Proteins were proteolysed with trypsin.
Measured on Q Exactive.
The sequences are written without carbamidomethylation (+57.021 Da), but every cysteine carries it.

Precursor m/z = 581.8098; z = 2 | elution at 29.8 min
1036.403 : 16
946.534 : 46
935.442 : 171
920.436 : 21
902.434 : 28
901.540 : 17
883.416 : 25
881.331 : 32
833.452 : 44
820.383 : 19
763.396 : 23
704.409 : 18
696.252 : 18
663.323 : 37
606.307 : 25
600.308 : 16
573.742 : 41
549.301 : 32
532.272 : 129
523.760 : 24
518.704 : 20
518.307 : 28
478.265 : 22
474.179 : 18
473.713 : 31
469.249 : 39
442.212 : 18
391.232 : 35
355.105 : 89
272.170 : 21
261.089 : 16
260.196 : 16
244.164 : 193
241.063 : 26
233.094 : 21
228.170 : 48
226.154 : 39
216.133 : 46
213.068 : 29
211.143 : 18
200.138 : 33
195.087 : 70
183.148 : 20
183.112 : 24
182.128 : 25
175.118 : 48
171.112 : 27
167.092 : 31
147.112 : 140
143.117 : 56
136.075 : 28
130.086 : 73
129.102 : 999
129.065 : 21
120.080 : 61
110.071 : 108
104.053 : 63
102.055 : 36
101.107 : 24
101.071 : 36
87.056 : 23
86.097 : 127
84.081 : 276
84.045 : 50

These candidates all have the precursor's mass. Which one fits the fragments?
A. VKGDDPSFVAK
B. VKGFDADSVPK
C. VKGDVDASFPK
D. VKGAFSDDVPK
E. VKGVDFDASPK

C, which is VKGDVDASFPK.

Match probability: 0.99
Marked peaks: [(129.102, "y1-H2O"), (84.081, "imm(K-NH3)"), (244.164, "y2"), (935.442, "y9"), (147.112, "y1"), (532.272, "y10^2"), (130.086, "y1-NH3"), (120.080, "imm(F)"), (228.170, "b2"), (226.154, "y2-H2O"), (391.232, "y3"), (549.301, "y5"), (523.760, "y10-NH3^2"), (101.107, "imm(K)"), (763.396, "y7"), (478.265, "y4"), (211.143, "b2-NH3")]